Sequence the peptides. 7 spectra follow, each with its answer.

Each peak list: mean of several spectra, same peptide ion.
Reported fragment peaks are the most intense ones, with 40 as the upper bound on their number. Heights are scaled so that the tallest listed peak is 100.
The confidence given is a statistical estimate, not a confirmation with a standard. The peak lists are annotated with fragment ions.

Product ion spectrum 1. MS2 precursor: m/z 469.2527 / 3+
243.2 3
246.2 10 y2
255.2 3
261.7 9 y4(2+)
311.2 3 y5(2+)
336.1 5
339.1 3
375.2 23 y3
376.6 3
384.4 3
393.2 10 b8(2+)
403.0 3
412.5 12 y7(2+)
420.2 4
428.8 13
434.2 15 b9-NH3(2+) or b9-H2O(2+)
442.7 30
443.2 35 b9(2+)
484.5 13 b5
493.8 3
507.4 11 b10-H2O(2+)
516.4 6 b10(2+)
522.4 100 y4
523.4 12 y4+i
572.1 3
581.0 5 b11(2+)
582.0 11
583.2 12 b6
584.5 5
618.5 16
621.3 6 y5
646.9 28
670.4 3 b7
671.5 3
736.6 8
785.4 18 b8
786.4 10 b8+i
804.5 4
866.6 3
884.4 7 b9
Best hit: KANGLVSDVFEAR
Certainty: 0.99

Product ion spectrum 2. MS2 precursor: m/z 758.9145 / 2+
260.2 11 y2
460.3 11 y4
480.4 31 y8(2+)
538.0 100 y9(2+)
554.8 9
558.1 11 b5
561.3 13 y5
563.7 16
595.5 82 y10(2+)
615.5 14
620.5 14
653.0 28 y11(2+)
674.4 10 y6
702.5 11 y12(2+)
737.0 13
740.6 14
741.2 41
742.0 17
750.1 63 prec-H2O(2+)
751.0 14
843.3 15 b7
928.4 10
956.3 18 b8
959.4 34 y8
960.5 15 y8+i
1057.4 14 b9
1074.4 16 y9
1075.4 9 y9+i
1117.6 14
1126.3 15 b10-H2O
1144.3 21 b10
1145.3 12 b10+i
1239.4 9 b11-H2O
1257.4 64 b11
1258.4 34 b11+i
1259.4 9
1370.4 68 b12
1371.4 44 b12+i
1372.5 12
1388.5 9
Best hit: LVDDDRELTSLLK
Certainty: 0.99

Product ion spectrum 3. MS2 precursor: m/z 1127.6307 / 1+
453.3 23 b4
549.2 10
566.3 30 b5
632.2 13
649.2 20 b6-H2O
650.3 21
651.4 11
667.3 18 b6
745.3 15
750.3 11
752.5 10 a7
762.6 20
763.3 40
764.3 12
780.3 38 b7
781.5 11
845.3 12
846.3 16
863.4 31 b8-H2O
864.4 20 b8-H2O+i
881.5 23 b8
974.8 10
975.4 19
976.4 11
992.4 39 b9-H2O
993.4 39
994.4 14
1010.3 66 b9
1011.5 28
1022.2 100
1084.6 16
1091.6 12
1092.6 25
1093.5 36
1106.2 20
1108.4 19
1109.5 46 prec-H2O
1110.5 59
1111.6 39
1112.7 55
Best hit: LPQNITLTEV
Certainty: 0.99

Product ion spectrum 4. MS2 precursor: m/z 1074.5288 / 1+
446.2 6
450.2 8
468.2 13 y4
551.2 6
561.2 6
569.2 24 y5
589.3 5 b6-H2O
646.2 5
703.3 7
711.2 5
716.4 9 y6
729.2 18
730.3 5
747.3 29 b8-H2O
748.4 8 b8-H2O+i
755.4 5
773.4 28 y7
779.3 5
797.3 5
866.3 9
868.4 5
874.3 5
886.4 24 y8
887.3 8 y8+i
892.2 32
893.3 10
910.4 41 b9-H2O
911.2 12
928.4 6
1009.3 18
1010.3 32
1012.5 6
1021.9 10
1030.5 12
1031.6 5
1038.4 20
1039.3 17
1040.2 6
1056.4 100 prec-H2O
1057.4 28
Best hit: GMLGFTGTYK
Certainty: 0.99

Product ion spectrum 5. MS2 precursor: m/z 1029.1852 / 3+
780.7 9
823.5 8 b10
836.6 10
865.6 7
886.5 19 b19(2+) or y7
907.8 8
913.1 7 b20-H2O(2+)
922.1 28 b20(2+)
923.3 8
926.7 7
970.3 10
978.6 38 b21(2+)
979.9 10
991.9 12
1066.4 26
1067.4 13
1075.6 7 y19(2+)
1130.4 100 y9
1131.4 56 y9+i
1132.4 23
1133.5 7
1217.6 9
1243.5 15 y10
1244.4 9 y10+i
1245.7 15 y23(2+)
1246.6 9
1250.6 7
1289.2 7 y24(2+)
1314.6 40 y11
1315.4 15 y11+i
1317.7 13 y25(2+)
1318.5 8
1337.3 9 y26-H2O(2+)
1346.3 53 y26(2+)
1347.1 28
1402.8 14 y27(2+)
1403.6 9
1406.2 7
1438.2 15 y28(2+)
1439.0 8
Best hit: LPALGGSGGLIAIDHEGNVALPFNTEGM(ox)YR
Certainty: 0.90

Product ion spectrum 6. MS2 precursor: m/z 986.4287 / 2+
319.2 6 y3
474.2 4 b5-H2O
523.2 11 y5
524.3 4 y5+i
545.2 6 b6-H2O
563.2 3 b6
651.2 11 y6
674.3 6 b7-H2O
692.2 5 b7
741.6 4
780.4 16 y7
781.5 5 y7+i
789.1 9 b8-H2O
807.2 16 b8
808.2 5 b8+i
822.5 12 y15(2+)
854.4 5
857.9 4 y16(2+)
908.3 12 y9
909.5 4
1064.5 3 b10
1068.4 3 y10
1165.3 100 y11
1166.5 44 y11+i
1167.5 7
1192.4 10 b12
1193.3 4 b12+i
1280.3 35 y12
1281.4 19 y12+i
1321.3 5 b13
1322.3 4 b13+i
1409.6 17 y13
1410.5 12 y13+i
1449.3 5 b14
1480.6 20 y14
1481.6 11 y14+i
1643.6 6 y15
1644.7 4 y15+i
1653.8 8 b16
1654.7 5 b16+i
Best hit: GSLAYAEDPC(cam)GAEQGFSGR
Certainty: 0.99

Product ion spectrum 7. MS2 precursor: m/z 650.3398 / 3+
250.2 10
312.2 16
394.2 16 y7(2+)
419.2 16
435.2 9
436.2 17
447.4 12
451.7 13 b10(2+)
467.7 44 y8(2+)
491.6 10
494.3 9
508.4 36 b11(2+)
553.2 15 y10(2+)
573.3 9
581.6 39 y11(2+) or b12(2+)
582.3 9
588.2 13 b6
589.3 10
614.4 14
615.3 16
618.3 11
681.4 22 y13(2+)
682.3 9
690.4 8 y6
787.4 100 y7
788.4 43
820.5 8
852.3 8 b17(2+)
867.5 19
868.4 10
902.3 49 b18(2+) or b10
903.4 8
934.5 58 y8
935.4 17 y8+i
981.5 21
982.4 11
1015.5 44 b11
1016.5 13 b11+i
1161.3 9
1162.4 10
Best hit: M(ox)AALGQSIGGIFPSDEIVK
Certainty: 0.90

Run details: The biological source of the sample is Escherichia coli. The peptide ions were fragmented by CID. Fragment tolerance: 0.5 m/z.